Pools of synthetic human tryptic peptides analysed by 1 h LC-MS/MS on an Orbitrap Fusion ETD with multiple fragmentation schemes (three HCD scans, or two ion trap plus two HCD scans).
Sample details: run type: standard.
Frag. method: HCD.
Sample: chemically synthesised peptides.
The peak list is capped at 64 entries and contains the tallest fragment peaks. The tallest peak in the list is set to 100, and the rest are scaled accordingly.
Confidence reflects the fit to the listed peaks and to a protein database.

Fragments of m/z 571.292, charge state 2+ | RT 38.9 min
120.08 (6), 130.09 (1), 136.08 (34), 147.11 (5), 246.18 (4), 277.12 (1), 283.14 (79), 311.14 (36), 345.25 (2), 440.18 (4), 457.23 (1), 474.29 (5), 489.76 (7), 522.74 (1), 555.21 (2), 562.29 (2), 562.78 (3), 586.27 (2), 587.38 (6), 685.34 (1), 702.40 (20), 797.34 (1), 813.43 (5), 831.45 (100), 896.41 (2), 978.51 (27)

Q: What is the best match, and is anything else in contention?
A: YFEDIEVVK
Estimated probability: 99%

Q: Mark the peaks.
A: 147.11 y1, 246.18 y2, 345.25 y3, 474.29 y4, 587.38 y5, 702.40 y6, 831.45 y7, 978.51 y8, 489.76 y8(2+), 311.14 b2, 440.18 b3, 555.21 b4, 797.34 b6, 896.41 b7, 130.09 y1-NH3, 813.43 y7-H2O, 283.14 a2, 562.29 p-H2O(2+), 562.78 p-NH3(2+), 277.12 int. FE, 457.23 int. DIEV, 120.08 immonium F, 136.08 immonium Y

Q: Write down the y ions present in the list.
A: y1, y2, y3, y4, y5, y6, y7 and y8.

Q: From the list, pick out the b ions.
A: b2, b3, b4, b6 and b7.